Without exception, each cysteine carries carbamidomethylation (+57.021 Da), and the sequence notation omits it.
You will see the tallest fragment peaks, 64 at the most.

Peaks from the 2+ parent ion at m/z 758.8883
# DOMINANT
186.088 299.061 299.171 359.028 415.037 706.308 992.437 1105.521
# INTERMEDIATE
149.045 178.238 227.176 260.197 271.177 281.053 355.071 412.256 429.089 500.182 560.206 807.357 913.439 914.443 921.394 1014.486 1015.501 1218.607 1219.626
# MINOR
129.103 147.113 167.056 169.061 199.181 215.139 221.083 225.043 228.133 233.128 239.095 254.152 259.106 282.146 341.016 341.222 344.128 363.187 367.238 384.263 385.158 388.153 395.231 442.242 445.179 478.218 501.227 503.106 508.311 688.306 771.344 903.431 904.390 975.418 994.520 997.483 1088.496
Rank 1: ANILIANTPMDTDK
Reliability: almost certain
Modifications: none; Molecular formula: C64H109N17O23S; Calculated monoisotopic mass: 1515.7603 Da; Mass error: +1.2 ppm; Explained intensity: 56%; Bond coverage: 10 of 13; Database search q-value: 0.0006; Measured neutral mass: 1515.762 Da; Peptide ends: one end was not made by the enzyme; Order taken from the database: A1-N2, P9-M10, T12-D13
Peak labels:
y9	992.437
b3	299.171
b2	186.088
y6	706.308
y10	1105.521
y8	921.394
b4	412.256
y11	1218.607
y7	807.357
int PMDTD	560.206
a3	271.177
int IL	227.176
y4	478.218
b2-NH3	169.061
y1	147.113
y9-NH3	975.418
y3	363.187
int IL-CO	199.181
a4	384.263
y10-NH3	1088.496
int TPMD	445.179
b4-NH3	395.231
int PMD	344.128
int NI	228.133
b5-NH3	508.311
y1-H2O	129.103
b3-NH3	282.146

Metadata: The study's record names Spodoptera frugiperda and Trichoplusia ni. Conditions of this sample: strain: High Five; material: cells; extract: tryptic peptides, high pH reversed-phase prefractionated; method: MaxQuant Andromeda peak list, HCD FTMS. Enzyme used for proteolysis: trypsin. Processing: isotope clusters collapsed and converted to charge 1; other peaks left as measured.